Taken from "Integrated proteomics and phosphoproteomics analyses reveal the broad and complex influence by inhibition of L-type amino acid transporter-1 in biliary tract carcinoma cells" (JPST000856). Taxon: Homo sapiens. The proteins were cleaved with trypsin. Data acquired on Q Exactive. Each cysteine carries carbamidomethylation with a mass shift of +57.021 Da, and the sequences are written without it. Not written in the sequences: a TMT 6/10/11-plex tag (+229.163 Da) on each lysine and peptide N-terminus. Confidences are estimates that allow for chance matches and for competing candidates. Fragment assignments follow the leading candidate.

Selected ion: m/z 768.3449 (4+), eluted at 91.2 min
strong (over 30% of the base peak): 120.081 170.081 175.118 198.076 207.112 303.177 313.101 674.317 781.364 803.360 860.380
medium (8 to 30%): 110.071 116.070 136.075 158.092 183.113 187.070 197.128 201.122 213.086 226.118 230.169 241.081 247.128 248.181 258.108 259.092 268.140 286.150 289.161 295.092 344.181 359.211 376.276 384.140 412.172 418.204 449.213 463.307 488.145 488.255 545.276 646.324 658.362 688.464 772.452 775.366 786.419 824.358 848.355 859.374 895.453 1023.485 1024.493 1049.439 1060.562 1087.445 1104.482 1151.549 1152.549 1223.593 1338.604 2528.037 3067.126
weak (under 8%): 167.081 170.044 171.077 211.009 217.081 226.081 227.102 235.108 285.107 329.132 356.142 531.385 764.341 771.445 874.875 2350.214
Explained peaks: 175.118: y1; 303.177: y2; 418.204: y3; 848.355: y6; 824.358: y12++; 874.875: y13++; 1049.439: y16++; 359.211: b1; 488.255: b2; 545.276: b3; 674.317: b4; 803.360: b5; 860.380: b6; 158.092: y1-NH3; 286.150: y2-NH3; 1087.445: y8-NH3; 646.324: a4; 775.366: a5; 120.081: imm(F); 230.169: intact tag
Peptide: EEGEEGISFDTEEERQQWEDDQR
ID confidence: good
Alternative assignments: n/a
Formula: C124[13C]4H189N34[15N]O53
Calculated mass: 3069.3275 Da
Cleavages seen: 13 of 22
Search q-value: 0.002
Protein match: Pre-mRNA-splicing factor ATP-dependent RNA helicase PRP16 (DHX38, Q92620)
Protein positions: 298-320
Neutral mass: 3069.350 Da
Order not fixed by the main ion series: S8-D10, E12-Q17, W18-D20